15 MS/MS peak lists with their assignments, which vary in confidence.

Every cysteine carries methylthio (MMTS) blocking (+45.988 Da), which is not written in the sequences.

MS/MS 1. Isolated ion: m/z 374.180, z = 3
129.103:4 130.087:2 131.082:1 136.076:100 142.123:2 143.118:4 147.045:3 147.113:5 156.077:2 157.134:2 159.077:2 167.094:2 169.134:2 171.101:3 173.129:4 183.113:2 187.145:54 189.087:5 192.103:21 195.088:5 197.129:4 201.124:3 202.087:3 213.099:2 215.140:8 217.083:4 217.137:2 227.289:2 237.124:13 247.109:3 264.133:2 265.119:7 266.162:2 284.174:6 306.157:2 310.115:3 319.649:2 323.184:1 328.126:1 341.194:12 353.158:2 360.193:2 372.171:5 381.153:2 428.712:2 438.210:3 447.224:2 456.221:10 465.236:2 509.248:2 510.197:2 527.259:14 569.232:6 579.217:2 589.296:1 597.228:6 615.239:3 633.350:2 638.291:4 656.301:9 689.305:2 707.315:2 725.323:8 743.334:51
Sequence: YTISEADGHK
Confidence: confident, 99%
Ions assigned: y1-H2O 129.103 | y1-NH3 130.087 | immonium Y 136.076 | y1 147.113 | internal GH-CO 167.094 | y3++ 171.101 | internal IS-CO 173.129 | internal IS-H2O 183.113 | internal TI-CO 187.145 | internal SE-CO 189.087 | internal GH 195.088 | internal TI-H2O 197.129 | internal IS 201.124 | internal TI 215.140 | internal SE 217.083 | a2 237.124 | b2-H2O 247.109 | y5++ 264.133 | b2 265.119 | y2-H2O 266.162 | y2 284.174 | internal DGH 310.115 | y6-H2O++ 319.649 | y3-H2O 323.184 | y3 341.194 | b3-H2O 360.193 | y7++ 372.171 | internal ADGH 381.153 | y8++ 428.712 | y4-H2O 438.210 | b4-H2O 447.224 | y4 456.221 | b4 465.236 | y5-H2O 509.248 | y5 527.259 | y6-H2O 638.291 | y6 656.301 | y7-H2O 725.323 | y7 743.334

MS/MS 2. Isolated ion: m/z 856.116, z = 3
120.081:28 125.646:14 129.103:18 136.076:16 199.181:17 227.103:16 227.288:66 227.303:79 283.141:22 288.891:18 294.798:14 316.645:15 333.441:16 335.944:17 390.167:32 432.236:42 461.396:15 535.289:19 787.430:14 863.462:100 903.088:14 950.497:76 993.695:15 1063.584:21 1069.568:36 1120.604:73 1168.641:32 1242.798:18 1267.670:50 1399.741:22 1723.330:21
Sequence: GKVPEYLPNAVMFGLSPSEYVLR
Confidence: fairly confident, 90%
Ions assigned: immonium F 120.081 | immonium Y 136.076 | internal PE 227.103 | internal PNA 283.141 | internal PEY 390.167 | y7++ 432.236 | b10++ 535.289 | b7 787.430 | y7 863.462 | y8 950.497 | y9 1063.584 | b10 1069.568 | y10 1120.604 | b11 1168.641 | y11 1267.670

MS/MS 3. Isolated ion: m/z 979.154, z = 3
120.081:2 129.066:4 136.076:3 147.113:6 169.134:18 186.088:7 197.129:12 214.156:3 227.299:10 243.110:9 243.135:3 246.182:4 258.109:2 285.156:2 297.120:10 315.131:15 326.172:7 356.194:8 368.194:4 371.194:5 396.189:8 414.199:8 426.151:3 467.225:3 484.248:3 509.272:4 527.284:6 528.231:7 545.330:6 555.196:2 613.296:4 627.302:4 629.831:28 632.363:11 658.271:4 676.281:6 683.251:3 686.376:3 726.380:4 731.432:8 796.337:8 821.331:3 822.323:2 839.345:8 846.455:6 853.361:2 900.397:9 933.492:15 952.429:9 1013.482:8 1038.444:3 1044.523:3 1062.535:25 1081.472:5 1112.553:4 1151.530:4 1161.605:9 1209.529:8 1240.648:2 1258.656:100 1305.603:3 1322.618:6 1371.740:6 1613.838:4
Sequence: EGQVLCYIEQLGGQIPVESDVSGEIVK
Confidence: confident, 99%
Ions assigned: immonium Y 136.076 | y1 147.113 | internal PV-CO 169.134 | internal GQ 186.088 | internal PV 197.129 | internal GGQ 243.110 | internal IE 243.135 | y2 246.182 | internal EQ 258.109 | internal GQV 285.156 | b3-H2O 297.120 | b3 315.131 | internal PVE 326.172 | internal QLGG 356.194 | internal IEQ 371.194 | b4-H2O 396.189 | b4 414.199 | internal LCY 426.151 | b5-H2O 509.272 | b5 527.284 | internal PVESD 528.231 | y5 545.330 | internal CYIE 555.196 | internal PVESDV 627.302 | y12++ 629.831 | y6 632.363 | b6-H2O 658.271 | b6 676.281 | y13++ 686.376 | y7 731.432 | b7-H2O 821.331 | b7-NH3 822.323 | b7 839.345 | y8 846.455 | y9 933.492 | b8 952.429 | y10-H2O 1044.523 | y10 1062.535 | b9 1081.472 | y11 1161.605 | b10 1209.529 | y12-H2O 1240.648 | y12 1258.656 | b11 1322.618 | y13 1371.740 | y16 1613.838

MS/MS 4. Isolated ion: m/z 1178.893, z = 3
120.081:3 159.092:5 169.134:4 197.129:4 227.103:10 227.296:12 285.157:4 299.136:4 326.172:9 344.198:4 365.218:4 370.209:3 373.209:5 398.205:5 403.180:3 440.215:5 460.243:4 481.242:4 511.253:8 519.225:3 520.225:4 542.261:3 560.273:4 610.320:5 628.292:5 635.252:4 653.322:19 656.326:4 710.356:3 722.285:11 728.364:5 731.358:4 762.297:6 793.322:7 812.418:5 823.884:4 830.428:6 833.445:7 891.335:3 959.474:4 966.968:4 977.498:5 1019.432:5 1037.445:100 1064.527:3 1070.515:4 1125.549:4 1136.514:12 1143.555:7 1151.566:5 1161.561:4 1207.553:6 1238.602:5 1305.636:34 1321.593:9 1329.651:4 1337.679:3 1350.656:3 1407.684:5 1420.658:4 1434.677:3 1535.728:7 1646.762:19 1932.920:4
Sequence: ITTEASAGVETTPAPVFSEPEVNAVPFASDEDEK
Confidence: fairly confident, 90%
Ions assigned: immonium F 120.081 | b2-H2O 197.129 | internal EP 227.103 | internal VNA 285.157 | internal PEV 326.172 | internal PVF 344.198 | internal PAPV 365.218 | internal TTEA 403.180 | internal PEVN 440.215 | internal PEVNA 511.253 | y9++ 519.225 | y4 520.225 | internal PVFSE 560.273 | internal PEVNAV 610.320 | y5 635.252 | b7-H2O 656.326 | y6 722.285 | b8 731.358 | y7 793.322 | b9-H2O 812.418 | y15++ 823.884 | b9 830.428 | b10 959.474 | y9-H2O 1019.432 | y9 1037.445 | y10 1136.514 | b12-H2O 1143.555 | b12 1161.561 | y11 1207.553 | y12 1321.593 | b14 1329.651 | y13 1420.658 | y15 1646.762

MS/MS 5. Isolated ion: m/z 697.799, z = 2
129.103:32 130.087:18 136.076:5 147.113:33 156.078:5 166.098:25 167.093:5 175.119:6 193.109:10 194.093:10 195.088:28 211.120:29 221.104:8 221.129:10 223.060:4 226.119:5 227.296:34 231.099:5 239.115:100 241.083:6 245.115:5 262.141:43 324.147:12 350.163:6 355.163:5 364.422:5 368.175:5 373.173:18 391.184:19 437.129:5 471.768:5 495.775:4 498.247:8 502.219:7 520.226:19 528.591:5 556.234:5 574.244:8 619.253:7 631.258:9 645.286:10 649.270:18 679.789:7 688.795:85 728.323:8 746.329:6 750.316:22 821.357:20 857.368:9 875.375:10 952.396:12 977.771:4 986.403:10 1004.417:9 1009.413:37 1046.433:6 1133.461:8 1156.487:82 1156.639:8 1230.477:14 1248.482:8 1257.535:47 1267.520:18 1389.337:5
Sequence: HTFGMATEEEDK
Confidence: confident, 99%
Ions assigned: y1-H2O 129.103 | y1-NH3 130.087 | y1 147.113 | a2 211.120 | b2-H2O 221.104 | internal TE 231.099 | b2 239.115 | y2-NH3 245.115 | y2 262.141 | b3-H2O 368.175 | y3-H2O 373.173 | y3 391.184 | y4-H2O 502.219 | y4 520.226 | b5-H2O 556.234 | b5 574.244 | y5-H2O 631.258 | b6 645.286 | y5 649.270 | parent-H2O++ 688.795 | b7-H2O 728.323 | b7 746.329 | y6 750.316 | y7 821.357 | b8-H2O 857.368 | b8 875.375 | y8 952.396 | b9-H2O 986.403 | b9 1004.417 | y9 1009.413 | b10 1133.461 | y10 1156.487 | b11-H2O 1230.477 | b11 1248.482 | y11 1257.535

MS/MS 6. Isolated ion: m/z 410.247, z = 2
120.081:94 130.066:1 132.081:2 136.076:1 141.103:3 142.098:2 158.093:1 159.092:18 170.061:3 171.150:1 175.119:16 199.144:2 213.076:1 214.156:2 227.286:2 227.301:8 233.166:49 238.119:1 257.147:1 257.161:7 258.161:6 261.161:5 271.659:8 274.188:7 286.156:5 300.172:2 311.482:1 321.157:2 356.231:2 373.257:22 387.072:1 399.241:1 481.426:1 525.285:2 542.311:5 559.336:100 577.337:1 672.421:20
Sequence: FIGKQAR
Confidence: tentative, 55%
Ions assigned: immonium F 120.081 | y1-NH3 158.093 | y1 175.119 | a2 233.166 | internal KQ 257.161 | b2 261.161 | y5-NH3++ 271.659 | b3-H2O 300.172 | y5-NH3 542.311 | y5 559.336 | y6 672.421

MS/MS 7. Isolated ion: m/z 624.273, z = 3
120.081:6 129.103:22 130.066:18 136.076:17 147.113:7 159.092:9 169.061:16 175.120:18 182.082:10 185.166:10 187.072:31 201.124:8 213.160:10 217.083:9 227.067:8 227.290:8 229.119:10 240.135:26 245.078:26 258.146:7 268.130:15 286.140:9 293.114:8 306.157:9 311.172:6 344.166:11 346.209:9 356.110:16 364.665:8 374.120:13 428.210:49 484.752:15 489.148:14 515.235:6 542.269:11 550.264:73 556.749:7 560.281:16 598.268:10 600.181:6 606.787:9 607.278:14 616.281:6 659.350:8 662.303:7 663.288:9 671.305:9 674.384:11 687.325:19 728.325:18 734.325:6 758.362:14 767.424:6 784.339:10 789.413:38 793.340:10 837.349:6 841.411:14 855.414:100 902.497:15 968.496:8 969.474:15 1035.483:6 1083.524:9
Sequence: EGVEDEEDLPAHPYDR
Confidence: confident, 99%
Ions assigned: immonium Y 136.076 | b2-H2O 169.061 | y1 175.120 | b2 187.072 | internal VE-CO 201.124 | internal ED-CO 217.083 | internal ED-H2O 227.067 | internal VE 229.119 | internal ED 245.078 | a3 258.146 | b3-H2O 268.130 | b3 286.140 | internal PAH 306.157 | y5++ 344.166 | internal EDE-H2O 356.110 | internal EDE 374.120 | y7++ 428.210 | y8++ 484.752 | internal DEED 489.148 | y9++ 542.269 | y4 550.264 | y10-NH3++ 598.268 | y10++ 606.787 | y11-H2O++ 662.303 | y11++ 671.305 | y5 687.325 | y6 758.362 | y13-H2O++ 784.339 | y13++ 793.340 | y7 855.414 | y8 968.496 | y9 1083.524

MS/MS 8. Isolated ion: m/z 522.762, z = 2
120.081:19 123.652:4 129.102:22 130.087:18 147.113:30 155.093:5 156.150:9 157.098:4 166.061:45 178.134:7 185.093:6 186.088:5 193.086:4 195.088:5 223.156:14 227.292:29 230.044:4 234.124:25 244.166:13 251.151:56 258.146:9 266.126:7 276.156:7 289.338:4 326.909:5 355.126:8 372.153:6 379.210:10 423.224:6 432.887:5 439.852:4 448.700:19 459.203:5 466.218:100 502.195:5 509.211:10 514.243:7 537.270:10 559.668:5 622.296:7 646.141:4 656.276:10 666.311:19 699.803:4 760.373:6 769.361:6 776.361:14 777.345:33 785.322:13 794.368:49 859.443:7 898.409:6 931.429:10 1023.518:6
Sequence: IHQENFEK
Confidence: confident, 99%
Ions assigned: immonium F 120.081 | y1-H2O 129.102 | y1-NH3 130.087 | y1 147.113 | a2 223.156 | b2 251.151 | y2-H2O 258.146 | internal HQ 266.126 | y2 276.156 | internal QEN 372.153 | b3 379.210 | y3 423.224 | y7++ 466.218 | internal HQEN 509.211 | parent-NH3++ 514.243 | y4 537.270 | b5 622.296 | y5 666.311 | b6 769.361 | y6-H2O 776.361 | y6-NH3 777.345 | y6 794.368 | b7 898.409 | y7 931.429

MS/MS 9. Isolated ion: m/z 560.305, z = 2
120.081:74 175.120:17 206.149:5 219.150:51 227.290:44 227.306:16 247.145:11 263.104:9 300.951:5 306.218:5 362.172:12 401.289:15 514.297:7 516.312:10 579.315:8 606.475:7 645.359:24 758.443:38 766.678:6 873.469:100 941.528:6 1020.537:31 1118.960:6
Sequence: VFDLEDLLR
Confidence: confident, 99%
Ions assigned: immonium F 120.081 | y1 175.120 | a2 219.150 | b2 247.145 | internal FD 263.104 | b3 362.172 | y3 401.289 | y4 516.312 | y5 645.359 | y6 758.443 | y7 873.469 | y8 1020.537

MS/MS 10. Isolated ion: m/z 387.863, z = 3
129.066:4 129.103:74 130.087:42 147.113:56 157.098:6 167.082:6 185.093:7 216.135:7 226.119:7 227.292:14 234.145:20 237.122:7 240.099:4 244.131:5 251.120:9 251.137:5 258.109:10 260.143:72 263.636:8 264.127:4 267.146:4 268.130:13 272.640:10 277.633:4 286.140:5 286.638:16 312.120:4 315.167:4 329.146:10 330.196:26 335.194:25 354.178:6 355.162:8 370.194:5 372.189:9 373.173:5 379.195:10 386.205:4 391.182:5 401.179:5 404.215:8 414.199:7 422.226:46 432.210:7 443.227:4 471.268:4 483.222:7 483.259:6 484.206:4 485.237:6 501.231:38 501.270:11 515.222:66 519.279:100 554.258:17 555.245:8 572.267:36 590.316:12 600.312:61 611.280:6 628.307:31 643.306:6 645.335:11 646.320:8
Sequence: DKQEAAPSTSK
Confidence: confident, 99%
Ions assigned: y1-H2O 129.103 | y1-NH3 130.087 | y1 147.113 | internal PS-CO 157.098 | internal PS-H2O 167.082 | internal PS 185.093 | a2 216.135 | b2-H2O 226.119 | y2 234.145 | internal QE-H2O 240.099 | b2 244.131 | b4++ 251.120 | y5-H2O++ 251.137 | internal QE 258.109 | y5++ 260.143 | internal PST-H2O 268.130 | b5-H2O++ 277.633 | internal PST 286.140 | b5++ 286.638 | internal QEA 329.146 | y3 335.194 | b3-H2O 354.178 | b3-NH3 355.162 | b3 372.189 | internal PSTS 373.173 | internal KQE 386.205 | y4-H2O 404.215 | b8++ 414.199 | y4 422.226 | b4-H2O 483.222 | b4-NH3 484.206 | b4 501.231 | y5-H2O 501.270 | y5 519.279 | b5-H2O 554.258 | b5-NH3 555.245 | b5 572.267 | y6 590.316 | b6 643.306

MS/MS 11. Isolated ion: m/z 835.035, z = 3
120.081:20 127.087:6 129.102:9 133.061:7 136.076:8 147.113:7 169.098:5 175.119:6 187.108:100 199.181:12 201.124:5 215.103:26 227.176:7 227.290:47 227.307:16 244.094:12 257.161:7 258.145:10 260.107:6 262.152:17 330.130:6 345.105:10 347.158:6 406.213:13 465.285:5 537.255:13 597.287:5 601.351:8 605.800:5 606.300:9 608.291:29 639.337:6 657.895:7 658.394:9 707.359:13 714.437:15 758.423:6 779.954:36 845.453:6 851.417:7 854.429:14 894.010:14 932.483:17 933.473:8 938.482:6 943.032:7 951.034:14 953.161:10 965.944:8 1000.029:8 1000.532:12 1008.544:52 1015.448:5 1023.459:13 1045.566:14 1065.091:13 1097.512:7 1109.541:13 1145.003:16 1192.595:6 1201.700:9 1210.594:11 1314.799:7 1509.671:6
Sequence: DVDQDNDGRIDYNEFVAMMQK
Confidence: confident, 99%
Ions assigned: immonium F 120.081 | y1-H2O 129.102 | immonium Y 136.076 | y1 147.113 | a2 187.108 | b2 215.103 | y2-H2O 257.161 | y2-NH3 258.145 | b3 330.130 | internal DND 345.105 | y3 406.213 | y4 537.255 | y5 608.291 | y6 707.359 | y14++ 851.417 | y7 854.429 | y16++ 965.944 | y17++ 1023.459 | y9 1097.512 | y19++ 1145.003

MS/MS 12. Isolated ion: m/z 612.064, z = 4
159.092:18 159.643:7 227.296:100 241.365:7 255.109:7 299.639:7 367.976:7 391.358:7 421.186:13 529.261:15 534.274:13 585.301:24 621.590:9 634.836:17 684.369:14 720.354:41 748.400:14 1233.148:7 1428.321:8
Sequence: KGDDLRQDQLVVQMVWLMDR
Confidence: fairly confident, 90%
Ions assigned: immonium W 159.092 | y3 421.186 | b5 529.261 | y4 534.274 | b10++ 585.301 | b11++ 634.836 | b12++ 684.369 | y5 720.354 | b13++ 748.400

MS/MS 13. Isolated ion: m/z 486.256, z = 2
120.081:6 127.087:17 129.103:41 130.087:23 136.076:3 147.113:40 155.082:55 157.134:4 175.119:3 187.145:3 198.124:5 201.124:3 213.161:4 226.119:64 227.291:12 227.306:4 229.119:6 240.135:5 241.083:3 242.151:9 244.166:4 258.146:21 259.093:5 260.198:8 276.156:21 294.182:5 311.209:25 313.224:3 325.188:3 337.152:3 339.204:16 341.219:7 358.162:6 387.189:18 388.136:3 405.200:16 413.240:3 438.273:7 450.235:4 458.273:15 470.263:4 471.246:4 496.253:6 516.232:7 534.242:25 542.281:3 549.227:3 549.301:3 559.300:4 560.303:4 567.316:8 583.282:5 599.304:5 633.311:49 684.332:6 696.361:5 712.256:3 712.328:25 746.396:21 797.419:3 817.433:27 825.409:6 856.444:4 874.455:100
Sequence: PGAIVEEEK
Confidence: confident, 99%
Ions assigned: a2 127.087 | y1-H2O 129.103 | y1-NH3 130.087 | y1 147.113 | b2 155.082 | a3 198.124 | internal VE-CO 201.124 | internal IV 213.161 | b3 226.119 | internal VE 229.119 | internal EE-H2O 241.083 | internal GAI 242.151 | y2-H2O 258.146 | internal EE 259.093 | y2 276.156 | a4 311.209 | b4 339.204 | internal GAIV 341.219 | internal VEE 358.162 | y3-H2O 387.189 | internal EEE 388.136 | y3 405.200 | internal AIVE 413.240 | b5 438.273 | internal IVEE 471.246 | y4-H2O 516.232 | y4 534.242 | b6-H2O 549.301 | b6 567.316 | y5 633.311 | b7 696.361 | y6 746.396 | y7 817.433 | b8 825.409 | y8-H2O 856.444 | y8 874.455

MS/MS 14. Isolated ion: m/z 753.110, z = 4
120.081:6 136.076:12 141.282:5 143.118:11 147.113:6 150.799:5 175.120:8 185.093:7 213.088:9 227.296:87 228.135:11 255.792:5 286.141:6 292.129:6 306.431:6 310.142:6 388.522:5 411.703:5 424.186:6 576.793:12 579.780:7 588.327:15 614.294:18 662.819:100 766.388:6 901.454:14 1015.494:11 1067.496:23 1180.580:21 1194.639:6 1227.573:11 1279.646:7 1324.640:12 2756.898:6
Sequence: GLDFPHVDWIVQYDPPDNPTDYIHR
Confidence: fairly confident, 90%
Ions assigned: immonium F 120.081 | immonium Y 136.076 | a2 143.118 | y1 175.120 | internal DP-CO 185.093 | internal DP 213.088 | internal VQ 228.135 | b3 286.141 | internal QY 292.129 | internal DPP 310.142 | internal PPDN 424.186 | y4 588.327 | y10++ 614.294 | y11++ 662.819 | b7 766.388 | y7 901.454 | y8 1015.494 | b9 1067.496 | b10 1180.580 | y10 1227.573 | b11 1279.646 | y11 1324.640

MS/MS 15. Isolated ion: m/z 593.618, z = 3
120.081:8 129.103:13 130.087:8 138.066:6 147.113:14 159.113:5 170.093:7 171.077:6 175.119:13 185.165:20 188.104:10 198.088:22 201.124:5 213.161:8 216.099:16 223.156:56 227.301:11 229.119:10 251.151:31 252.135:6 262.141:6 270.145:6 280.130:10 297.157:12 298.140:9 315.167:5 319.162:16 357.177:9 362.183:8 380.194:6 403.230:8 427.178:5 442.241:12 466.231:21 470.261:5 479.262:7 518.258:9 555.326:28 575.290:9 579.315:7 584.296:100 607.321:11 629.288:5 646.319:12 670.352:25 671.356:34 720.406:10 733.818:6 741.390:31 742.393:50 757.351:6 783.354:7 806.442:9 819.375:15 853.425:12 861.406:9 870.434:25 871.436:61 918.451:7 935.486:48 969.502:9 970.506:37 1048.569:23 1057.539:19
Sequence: KLLECGEVSQQDIDR
Confidence: fairly confident, 90%
Ions assigned: y1 175.119 | y3 403.230 | y4 518.258 | y5-NH3 629.288 | y5 646.319 | y6-NH3 757.351 | b7 819.375 | y7 861.406 | b8 918.451

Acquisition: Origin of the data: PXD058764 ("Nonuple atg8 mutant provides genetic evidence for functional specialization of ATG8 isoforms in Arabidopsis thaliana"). The biological source of the sample is Arabidopsis thaliana. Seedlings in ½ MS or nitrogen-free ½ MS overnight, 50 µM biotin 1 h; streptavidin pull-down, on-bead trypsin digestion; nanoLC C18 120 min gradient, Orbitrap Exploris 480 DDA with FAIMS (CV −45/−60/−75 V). Sample details: strain: Col-0; material: seedlings, 7-day-old; extract: streptavidin pull-down of biotinylated proteins, on-bead trypsin digest. Protein cleavage by trypsin. Mass spectrometer Orbitrap Exploris 480, fragmentation HCD.